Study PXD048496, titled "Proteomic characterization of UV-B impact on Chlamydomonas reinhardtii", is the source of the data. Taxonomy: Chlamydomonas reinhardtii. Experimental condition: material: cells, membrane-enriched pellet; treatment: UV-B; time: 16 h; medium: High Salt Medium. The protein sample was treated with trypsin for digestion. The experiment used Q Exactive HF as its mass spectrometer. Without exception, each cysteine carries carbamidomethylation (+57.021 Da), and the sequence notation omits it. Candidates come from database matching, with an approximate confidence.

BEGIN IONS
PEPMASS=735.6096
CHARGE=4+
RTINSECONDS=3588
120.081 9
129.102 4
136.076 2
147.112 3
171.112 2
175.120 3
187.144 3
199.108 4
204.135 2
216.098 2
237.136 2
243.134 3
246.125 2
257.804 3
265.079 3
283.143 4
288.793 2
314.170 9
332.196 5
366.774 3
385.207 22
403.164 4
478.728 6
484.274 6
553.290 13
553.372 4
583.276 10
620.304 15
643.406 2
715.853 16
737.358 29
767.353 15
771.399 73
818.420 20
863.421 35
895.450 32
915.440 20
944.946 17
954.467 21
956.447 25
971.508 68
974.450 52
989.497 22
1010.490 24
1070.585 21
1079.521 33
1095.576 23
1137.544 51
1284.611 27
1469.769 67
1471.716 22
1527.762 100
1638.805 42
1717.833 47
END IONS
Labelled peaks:
147.112 → y1 +K
767.353 → y6
895.450 → y7 +K
715.853 → y12^2+
1527.762 → y13 +P
216.098 → b3 +AGS
863.421 → b8
1010.490 → b9 +F
129.102 → y1-H2O
620.304 → y5-H2O
1638.805 → y14-H2O
956.447 → y16-H2O^2+
403.164 → internal-CIE
120.081 → Imm-F
136.076 → Imm-Y
Peptide call: AGSYKLENFCIEPTSFTVKEESQFK, 0.90
PTMs: only the fixed ones | Chemical formula: C132H199N31O43S | Calculated mass: 2938.4059 Da | Precursor mass error: +1.2 ppm | Share of listed intensity explained: 31% | Bonds covered: 8 of 24 | Precursor neutral mass: 2938.409 Da | Residues the ladder does not order: A1-S3, Y4-N8, C10-E12, T14-V18, E20-F24